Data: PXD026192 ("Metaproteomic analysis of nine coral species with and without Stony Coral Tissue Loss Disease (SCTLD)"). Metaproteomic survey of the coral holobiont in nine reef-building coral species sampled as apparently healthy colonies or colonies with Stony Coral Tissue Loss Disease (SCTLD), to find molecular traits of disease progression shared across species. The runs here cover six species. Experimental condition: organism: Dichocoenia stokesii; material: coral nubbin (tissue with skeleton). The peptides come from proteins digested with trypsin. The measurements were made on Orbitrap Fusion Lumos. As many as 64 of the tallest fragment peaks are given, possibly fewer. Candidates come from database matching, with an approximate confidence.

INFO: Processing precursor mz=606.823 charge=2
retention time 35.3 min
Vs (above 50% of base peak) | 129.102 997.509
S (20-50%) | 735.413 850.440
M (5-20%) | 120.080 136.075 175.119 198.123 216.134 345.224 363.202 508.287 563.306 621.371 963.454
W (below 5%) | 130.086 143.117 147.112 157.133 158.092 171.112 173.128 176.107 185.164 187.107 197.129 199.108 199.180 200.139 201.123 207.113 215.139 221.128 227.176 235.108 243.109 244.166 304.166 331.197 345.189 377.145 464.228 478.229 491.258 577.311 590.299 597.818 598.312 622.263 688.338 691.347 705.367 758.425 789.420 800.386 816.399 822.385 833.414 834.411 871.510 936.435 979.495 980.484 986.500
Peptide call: SKFDNLYGIR
Match confidence: 99%
Modified residues: none; Molecular formula: C55H85N15O16; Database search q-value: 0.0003; Precursor neutral mass: 1211.631 Da; Residues whose order the peaks leave open: G8-I9
Assigned peaks:
997.51: y8+
850.44: y7+
735.41: y6+
216.13: b2+
120.08: imm F
508.29: y4+
175.12: y1+
136.08: imm Y
621.37: y5+
563.31: y9++
363.20: b3+
198.12: b2-H2O+
345.22: y3+
171.11: GI internal
478.23: b4+
199.11: b2-NH3+
980.48: y8-NH3+
143.12: GI-CO internal
345.19: b3-H2O+
377.15: FDN internal
597.82: precursor-H2O++
491.26: y4-NH3+
833.41: y7-NH3+
979.50: y8-H2O+
598.31: precursor-NH3++
158.09: y1-NH3+